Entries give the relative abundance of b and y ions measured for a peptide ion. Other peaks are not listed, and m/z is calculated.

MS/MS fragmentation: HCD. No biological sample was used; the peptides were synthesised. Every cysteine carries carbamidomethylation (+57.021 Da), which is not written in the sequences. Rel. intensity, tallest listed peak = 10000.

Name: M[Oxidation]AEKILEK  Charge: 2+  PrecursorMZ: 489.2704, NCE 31
147.113:10000 "y1",
219.080:3899 "b2",
276.155:3899 "y2",
348.122:2600 "b3",
389.239:3401 "y3",
415.753:700 "y7^2",
476.217:900 "b4",
502.324:2200 "y4",
589.301:2800 "b5",
630.419:2800 "y5",
702.385:3799 "b6",
759.461:3201 "y6",
830.498:1801 "y7",
831.428:2300 "b7"

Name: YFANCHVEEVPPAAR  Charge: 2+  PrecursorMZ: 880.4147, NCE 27
175.119:900 "y1",
311.139:900 "b2",
382.176:700 "b3",
414.246:1000 "y4",
496.219:400 "b4",
511.213:400 "b8^2",
511.299:10000 "y5",
552.793:900 "y10^2",
610.367:1700 "y6",
632.809:1400 "y11^2",
689.830:1600 "y12^2",
725.349:3501 "y13^2",
739.410:1300 "y7",
793.309:1500 "b6",
798.883:1200 "y14^2",
868.452:3899 "y8",
892.377:1899 "b7",
967.521:2300 "y9",
1021.420:900 "b8",
1104.580:2700 "y10",
1150.462:2300 "b9",
1249.531:5200 "b10",
1264.610:1000 "y11",
1378.653:400 "y12",
1449.690:500 "y13"

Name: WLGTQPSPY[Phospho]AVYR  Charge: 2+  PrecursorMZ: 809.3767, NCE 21
175.119:600 "y1",
300.171:800 "b2",
338.182:200 "y2",
357.192:200 "b3",
458.240:700 "b4",
516.731:300 "y8^2",
586.298:3799 "b5",
659.795:2300 "y11^2",
716.337:500 "y12^2",
770.383:200 "b7",
848.370:1000 "y6",
1032.455:10000 "y8",
1318.583:1400 "y11"

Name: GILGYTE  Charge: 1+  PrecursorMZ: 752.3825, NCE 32
148.060:1100 "y1",
171.113:4099 "b2",
249.108:10000 "y2",
284.197:2100 "b3",
341.218:4299 "b4",
412.171:1500 "y3",
504.282:800 "b5",
582.277:1000 "y5",
605.329:300 "b6"

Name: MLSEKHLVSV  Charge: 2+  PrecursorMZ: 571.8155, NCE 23
118.086:200 "y1",
205.118:5898 "y2",
245.132:4099 "b2",
304.187:1100 "y3",
417.271:200 "y4",
420.226:2400 "b7^2",
449.753:3000 "y8^2",
461.206:300 "b4",
469.760:10000 "b8^2",
506.295:1400 "y9^2",
513.276:5801 "b9^2",
589.301:300 "b5",
682.425:800 "y6",
726.360:500 "b6",
811.467:700 "y7",
839.444:2900 "b7",
898.499:7300 "y8",
938.513:5601 "b8",
1011.583:1100 "y9",
1025.545:200 "b9"

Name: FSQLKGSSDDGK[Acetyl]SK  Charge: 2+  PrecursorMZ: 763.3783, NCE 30
147.113:600 "y1",
234.145:1700 "y2",
363.166:3301 "b3",
461.272:2300 "y4",
476.250:1500 "b4",
525.757:600 "y10^2",
576.299:800 "y5",
646.328:1200 "y12^2",
689.844:2700 "y13^2",
778.358:600 "y7",
865.390:1600 "y8",
922.411:10000 "y9",
950.458:700 "b9",
1050.506:3799 "y10",
1065.485:800 "b10",
1163.590:2100 "y11"

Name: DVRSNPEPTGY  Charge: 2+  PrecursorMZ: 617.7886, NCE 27
182.081:1100 "y1",
239.103:1801 "y2",
335.169:200 "b6^2",
340.150:600 "y3",
371.204:300 "b3",
399.691:600 "b7^2",
437.203:6802 "y4",
448.217:400 "b8^2",
458.236:100 "b4",
498.741:200 "b9^2",
527.252:300 "b10^2",
572.279:1899 "b5",
663.298:600 "y6",
669.331:200 "b6",
798.374:10000 "b7",
996.474:1200 "b9",
1020.474:200 "y9",
1053.496:700 "b10"

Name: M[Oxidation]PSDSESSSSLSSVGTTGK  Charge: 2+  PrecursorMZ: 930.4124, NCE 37
147.113:1899 "y1",
204.134:4900 "y2",
245.095:3799 "b2",
305.182:6499 "y3",
332.127:600 "b3",
406.230:3000 "y4",
447.154:900 "b4",
463.251:10000 "y5",
534.186:700 "b5",
562.320:3701 "y6",
649.352:3999 "y7",
663.229:400 "b6",
736.384:5601 "y8",
849.468:1899 "y9",
924.325:400 "b9",
936.500:2200 "y10",
1023.532:2600 "y11",
1110.564:2600 "y12",
1197.596:2700 "y13",
1326.638:700 "y14",
1413.670:1200 "y15",
1528.697:400 "y16",
1615.729:700 "y17"

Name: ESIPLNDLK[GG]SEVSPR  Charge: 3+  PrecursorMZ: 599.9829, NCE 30
175.119:500 "y1",
217.082:1200 "b2",
272.172:700 "y2",
330.166:200 "b3",
337.677:100 "y6^2",
359.204:1600 "y3",
458.272:1801 "y4",
458.746:900 "y7^2",
515.288:300 "y8^2",
572.801:200 "y9^2",
587.315:1000 "y5",
629.823:900 "y10^2",
674.347:3799 "y6",
686.365:600 "y11^2",
734.891:10000 "y12^2",
791.433:500 "y13^2",
916.485:1000 "y7",
1029.569:400 "y8",
1144.596:300 "y9",
1258.639:700 "y10"

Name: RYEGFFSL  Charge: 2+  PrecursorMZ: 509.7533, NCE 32
132.102:4600 "y1",
219.134:6001 "y2",
320.172:300 "b2",
366.202:200 "y3",
444.206:300 "b7^2",
449.214:900 "b3",
506.236:2300 "b4",
653.304:10000 "b5",
800.373:7202 "b6",
887.405:3601 "b7"

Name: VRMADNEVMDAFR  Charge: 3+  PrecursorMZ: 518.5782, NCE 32
175.119:1200 "y1",
256.177:300 "b2",
320.150:200 "y5^2",
322.187:400 "y2",
344.166:300 "b6^2",
393.224:3501 "y3",
408.687:700 "b7^2",
458.254:400 "b4",
491.227:100 "y8^2",
508.251:4600 "y4",
573.281:1801 "b5",
639.292:10000 "y5",
687.324:2700 "b6",
738.360:2200 "y6",
816.367:7598 "b7",
867.403:100 "y7",
915.435:1200 "b8"